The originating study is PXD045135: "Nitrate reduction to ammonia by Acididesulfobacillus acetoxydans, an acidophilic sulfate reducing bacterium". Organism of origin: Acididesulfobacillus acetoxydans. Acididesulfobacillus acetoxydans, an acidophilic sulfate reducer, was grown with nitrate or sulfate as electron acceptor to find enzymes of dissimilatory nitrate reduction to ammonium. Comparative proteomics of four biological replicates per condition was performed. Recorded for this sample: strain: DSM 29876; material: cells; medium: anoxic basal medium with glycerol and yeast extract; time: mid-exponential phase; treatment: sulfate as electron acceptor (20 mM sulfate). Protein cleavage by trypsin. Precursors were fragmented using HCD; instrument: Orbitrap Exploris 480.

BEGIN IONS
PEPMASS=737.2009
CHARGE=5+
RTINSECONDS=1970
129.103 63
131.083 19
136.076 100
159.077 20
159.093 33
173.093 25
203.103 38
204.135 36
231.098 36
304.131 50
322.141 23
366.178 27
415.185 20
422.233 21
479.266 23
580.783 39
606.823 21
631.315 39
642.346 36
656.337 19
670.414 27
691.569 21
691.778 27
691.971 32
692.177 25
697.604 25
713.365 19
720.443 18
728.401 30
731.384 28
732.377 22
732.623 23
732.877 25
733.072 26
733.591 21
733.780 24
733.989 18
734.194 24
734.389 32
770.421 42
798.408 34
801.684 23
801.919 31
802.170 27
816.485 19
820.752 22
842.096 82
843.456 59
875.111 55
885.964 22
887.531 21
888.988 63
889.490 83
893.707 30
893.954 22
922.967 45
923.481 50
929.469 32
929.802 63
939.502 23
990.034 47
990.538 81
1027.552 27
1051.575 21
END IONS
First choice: LDHLAYGKFDNVITAQKLEELAGQGEIVRPGDGK [high, 90%]
Modifications: none; Calculated monoisotopic mass: 3680.9162 Da; Explained intensity: 30%; Cleavages seen: 12 of 33; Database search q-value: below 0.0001; Species: Acididesulfobacillus acetoxydans; Observed mass: 3680.968 Da; Residues the ladder does not order: L1-D2, A5-Y6, G7-D10, N11-V12, I13-Q16, K17-L21, G23-Q24, G25-I27, V28-D32, G33-K34
Assignments: y2+ 204.14, y7+ 728.40, y10+ 1027.55, y12++ 606.82, y13++ 642.35, y22+++ 770.42, y28+++ 990.54, y32^5 691.57, b3+ 366.18, b4+ 479.27, b6+ 713.37, b10++ 580.78, b16++ 893.95, y1-H2O+ 129.10, y18-H2O++ 939.50, prec-H2O^5 733.59, prec-NH3^5 733.78, imm(Y) 136.08